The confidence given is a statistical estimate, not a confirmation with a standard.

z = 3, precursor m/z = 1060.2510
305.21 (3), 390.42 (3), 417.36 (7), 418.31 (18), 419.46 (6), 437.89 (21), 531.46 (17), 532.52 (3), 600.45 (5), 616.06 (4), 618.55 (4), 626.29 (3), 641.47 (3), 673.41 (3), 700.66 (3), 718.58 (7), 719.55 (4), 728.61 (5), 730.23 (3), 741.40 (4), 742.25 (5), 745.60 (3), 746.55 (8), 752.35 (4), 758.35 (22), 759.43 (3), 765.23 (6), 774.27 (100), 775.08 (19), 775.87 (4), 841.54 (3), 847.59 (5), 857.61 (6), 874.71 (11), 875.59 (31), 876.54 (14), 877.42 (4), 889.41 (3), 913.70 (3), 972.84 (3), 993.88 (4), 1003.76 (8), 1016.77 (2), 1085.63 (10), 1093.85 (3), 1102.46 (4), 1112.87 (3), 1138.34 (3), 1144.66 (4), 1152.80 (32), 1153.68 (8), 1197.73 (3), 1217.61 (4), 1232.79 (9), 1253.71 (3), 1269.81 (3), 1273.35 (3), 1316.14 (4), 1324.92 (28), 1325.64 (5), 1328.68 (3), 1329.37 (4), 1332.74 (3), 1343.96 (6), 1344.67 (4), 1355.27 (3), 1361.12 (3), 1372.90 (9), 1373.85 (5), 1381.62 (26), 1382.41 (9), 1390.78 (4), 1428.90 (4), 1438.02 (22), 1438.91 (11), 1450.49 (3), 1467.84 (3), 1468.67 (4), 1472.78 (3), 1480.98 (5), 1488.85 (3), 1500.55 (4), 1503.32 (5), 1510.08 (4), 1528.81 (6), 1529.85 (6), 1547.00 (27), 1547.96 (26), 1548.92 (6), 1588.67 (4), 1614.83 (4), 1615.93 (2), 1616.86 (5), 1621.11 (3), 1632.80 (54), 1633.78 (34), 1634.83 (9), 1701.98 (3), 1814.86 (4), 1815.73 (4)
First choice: (itraq8)-LLSQEPSNGISSDPTVFLDRLAVIFR
P(correct): 99%
Molecular formula: C136[13C]7H232N37[15N]O43; Theoretical neutral mass: 3177.7341 Da; Precursor error: -0.9 ppm; Bonds covered: 10 of 25
Ion assignments: y13^2 = 774.27, b13 = 1632.80, b13+i = 1633.78, y21^2 = 1152.80, b5 = 875.59, y24^2 = 1324.92, y13 = 1547.00, y25^2 = 1381.62, y13+i = 1547.96, y7^2 = 437.89, b1 or y3-NH3 = 418.31, b2 = 531.46, b5+i = 876.54, y7 = 874.71, y9-NH3 = 1085.63, b23^2 = 1372.90, y10-NH3 = 1232.79, b4 = 746.55, y18^2 = 1003.76, y3-H2O = 417.36, b10 = 1343.96, a5 = 847.59, b3-H2O = 600.45, b4-H2O = 728.61, b3 = 618.55, y2-NH3 = 305.21, b2+i = 532.52, a1 = 390.42

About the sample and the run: The sample was prepared from Rattus rattus. The sample: material: INS-1E insulinoma cells; strain: INS-1E. The digest was prepared with trypsin. MS2 spectra: CID, acquired on LTQ Orbitrap Velos. Expect fragment mass errors of up to 0.5 m/z.